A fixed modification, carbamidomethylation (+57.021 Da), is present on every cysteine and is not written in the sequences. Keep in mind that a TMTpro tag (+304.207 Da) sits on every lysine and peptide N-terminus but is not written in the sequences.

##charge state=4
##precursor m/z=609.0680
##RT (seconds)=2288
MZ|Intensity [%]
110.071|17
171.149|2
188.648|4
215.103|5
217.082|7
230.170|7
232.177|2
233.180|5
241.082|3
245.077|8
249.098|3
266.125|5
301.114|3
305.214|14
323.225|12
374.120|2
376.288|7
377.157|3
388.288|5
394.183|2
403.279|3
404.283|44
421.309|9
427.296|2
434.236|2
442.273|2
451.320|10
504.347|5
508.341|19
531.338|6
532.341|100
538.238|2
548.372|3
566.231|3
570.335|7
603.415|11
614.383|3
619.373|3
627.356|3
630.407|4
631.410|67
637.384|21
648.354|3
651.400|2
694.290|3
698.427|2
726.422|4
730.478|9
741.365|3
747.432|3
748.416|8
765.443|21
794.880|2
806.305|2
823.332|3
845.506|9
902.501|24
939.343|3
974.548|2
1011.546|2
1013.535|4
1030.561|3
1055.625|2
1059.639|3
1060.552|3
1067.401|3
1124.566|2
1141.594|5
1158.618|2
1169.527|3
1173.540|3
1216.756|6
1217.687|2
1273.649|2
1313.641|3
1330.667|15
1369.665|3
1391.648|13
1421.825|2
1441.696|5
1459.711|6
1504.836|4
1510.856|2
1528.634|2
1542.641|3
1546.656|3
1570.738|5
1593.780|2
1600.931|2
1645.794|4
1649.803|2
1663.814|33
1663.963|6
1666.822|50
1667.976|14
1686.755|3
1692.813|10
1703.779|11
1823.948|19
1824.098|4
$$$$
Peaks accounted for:
imm(H)	110.071
internal-VD	215.103
internal-DE-CO	217.082
internal-DE	245.077
internal-QH	266.125
internal-GDQ	301.114
tag ion	305.214
internal-DEE	374.120
a1	376.288
internal-QQH	394.183
b1	404.283
y1	451.320
a2	504.347
y2	508.341
b2	532.341
a3	603.415
b3-NH3	614.383
y3-H2O	619.373
b3	631.410
y3	637.384
b4	730.478
y4-H2O	747.432
y4-NH3	748.416
y4	765.443
y11++	794.880
b5	845.506
y5	902.501
b6	974.548
y6-NH3	1013.535
y6	1030.561
y7-NH3	1141.594
y7	1158.618
y8	1273.649
y9-NH3	1313.641
y9	1330.667
y10-H2O	1441.696
y10	1459.711
y11-H2O	1570.738
y12-NH3	1686.755
y12	1703.779
Assignment: VQVVDEEGDQQHQEGK, confident, 99%
Theoretical neutral mass: 2432.2429 Da
Error: +0.0 ppm
Share of listed intensity explained: 60%
Backbone bonds with an ion: 15 of 15
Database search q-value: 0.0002
From protein: Sp3 transcription factor (Sp3, A0A8I6A0B6)
Protein positions: 578-593
Order taken from the database: none

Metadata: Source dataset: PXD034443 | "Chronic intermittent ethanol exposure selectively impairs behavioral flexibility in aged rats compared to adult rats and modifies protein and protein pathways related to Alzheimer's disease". Sample species: Rattus norvegicus. The digest was prepared with trypsin. The data come from Q Exactive HF.